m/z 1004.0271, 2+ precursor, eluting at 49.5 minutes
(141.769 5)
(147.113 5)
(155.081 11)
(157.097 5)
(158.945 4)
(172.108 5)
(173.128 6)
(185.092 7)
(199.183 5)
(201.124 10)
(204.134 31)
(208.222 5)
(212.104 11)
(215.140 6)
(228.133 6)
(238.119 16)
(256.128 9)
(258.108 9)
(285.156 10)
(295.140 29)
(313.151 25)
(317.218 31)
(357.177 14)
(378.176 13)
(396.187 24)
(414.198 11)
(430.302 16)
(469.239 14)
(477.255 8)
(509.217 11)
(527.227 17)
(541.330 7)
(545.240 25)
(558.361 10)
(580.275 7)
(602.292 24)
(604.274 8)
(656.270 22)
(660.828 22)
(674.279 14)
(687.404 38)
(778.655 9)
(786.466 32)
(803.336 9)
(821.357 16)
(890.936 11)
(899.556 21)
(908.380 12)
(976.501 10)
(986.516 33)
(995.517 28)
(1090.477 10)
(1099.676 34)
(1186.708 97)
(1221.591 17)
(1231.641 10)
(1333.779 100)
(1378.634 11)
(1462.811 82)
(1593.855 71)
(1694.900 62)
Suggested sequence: GPGTTMEFSVTLVEQLLGK
Probability correct: 0.99
Theoretical neutral mass: 2006.0394 Da
Intensity explained: 81%
Ion assignments:
| m/z | ion |
|---|---|
| 147.11 | y1 |
| 155.08 | b2 |
| 173.13 | VT-CO internal |
| 201.12 | VT internal |
| 204.13 | y2 |
| 212.10 | b3 |
| 215.14 | TL internal |
| 238.12 | PGT-H2O internal |
| 256.13 | PGT internal |
| 258.11 | EQ internal |
| 285.16 | a4 |
| 295.14 | b4-H2O |
| 313.15 | b4 |
| 317.22 | y3 |
| 357.18 | VEQ internal |
| 396.19 | b5-H2O |
| 414.20 | b5 |
| 430.30 | y4 |
| 527.23 | b6-H2O |
| 541.33 | y5-NH3 |
| 545.24 | b6 |
| 558.36 | y5 |
| 656.27 | b7-H2O |
| 674.28 | b7 |
| 687.40 | y6 |
| 786.47 | y7 |
| 803.34 | b8-H2O |
| 821.36 | b8 |
| 899.56 | y8 |
| 908.38 | b9 |
| 995.52 | parent-NH3++ |
| 1090.48 | b11-H2O |
| 1099.68 | y10 |
| 1186.71 | y11 |
| 1221.59 | b12 |
| 1333.78 | y12 |
| 1462.81 | y13 |
| 1593.86 | y14 |
| 1694.90 | y15 |

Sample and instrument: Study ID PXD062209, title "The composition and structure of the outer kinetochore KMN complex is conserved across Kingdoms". The biological material was derived from Arabidopsis thaliana. Experimental condition: material: cell suspension culture; extract: GSrhino affinity purification, on-bead digest. The peptides result from digestion with trypsin. Instrument: Q Exactive.